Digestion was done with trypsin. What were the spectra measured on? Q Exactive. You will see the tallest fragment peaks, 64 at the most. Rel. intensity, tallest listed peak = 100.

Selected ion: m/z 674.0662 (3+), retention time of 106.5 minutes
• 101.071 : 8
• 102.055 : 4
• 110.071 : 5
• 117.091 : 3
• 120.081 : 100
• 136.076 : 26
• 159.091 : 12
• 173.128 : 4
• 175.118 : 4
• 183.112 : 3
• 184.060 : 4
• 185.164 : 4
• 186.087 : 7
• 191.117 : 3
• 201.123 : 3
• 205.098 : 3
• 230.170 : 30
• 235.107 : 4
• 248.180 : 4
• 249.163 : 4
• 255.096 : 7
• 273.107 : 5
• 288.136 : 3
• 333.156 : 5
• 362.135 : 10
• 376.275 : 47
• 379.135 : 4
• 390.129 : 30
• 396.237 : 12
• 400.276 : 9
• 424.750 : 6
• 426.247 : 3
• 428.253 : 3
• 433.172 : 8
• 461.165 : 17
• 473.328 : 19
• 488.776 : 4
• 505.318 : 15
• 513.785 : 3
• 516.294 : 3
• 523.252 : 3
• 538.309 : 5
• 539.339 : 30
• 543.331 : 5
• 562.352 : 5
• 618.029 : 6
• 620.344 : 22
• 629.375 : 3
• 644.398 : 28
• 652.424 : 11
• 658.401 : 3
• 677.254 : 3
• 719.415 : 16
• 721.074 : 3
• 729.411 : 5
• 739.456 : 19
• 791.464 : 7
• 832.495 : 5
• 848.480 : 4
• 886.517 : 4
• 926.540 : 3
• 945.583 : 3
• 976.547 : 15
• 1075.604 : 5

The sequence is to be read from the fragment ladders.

Precursor at m/z 674.0662 and 3+, hence neutral mass 2019.177 Da.

With water plus a proton (19.018) as the starting point, the y ladder from the C-terminus reads:
y1 376.275: +357.257 = K(+229.16)
y2 505.318: +129.043 = E
y3 620.344: +115.026 = a gap consistent with D
y4 719.415: +99.071 = V
y5 832.495: +113.080 = L/I
y6 945.583: +113.088 = L/I
Delta mass, final y ion to intact peptide (MH+): 1074.60 = residues not identified by this step

b ladder, starting at 1.007 for a proton, read from the N-terminus:
b2 400.276: +399.269 = a gap, perhaps A + V, or G + L/I, after taking off the terminal +229.16
b4 644.398: +244.122 = a gap, perhaps F + P, or L/I + M
b5 791.464: +147.066 = F
b6 848.480: +57.016 = G
b7 976.547: +128.067 = Q
b8 1075.604: +99.057 = V

Sequence with mass gaps: <399.269><244.122>FGQVLLV<115.026>EK[TMT6plex]. L = Leu or Ile.

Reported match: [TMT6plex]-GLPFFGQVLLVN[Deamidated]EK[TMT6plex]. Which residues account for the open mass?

[TMT6plex]-GL weighs 399.268, for the gap of 399.269.
PF weighs 244.121, for the gap of 244.122.
N[Deamidated] weighs 115.027, for the gap of 115.026.
Whole peptide: calculated 2019.181 Da, measured 2019.177.

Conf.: high
Assigned peaks:
- 101.071: Q immonium
- 102.055: E immonium
- 120.081: F immonium
- 186.087: GQ internal
- 205.098: FG internal
- 230.170: intact tag
- 333.156: FGQ internal
- 376.275: y1
- 400.276: b2
- 505.318: y2
- 620.344: y3
- 644.398: b4
- 719.415: y4
- 791.464: b5
- 832.495: y5
- 848.480: b6
- 945.583: y6
- 976.547: b7
- 1075.604: b8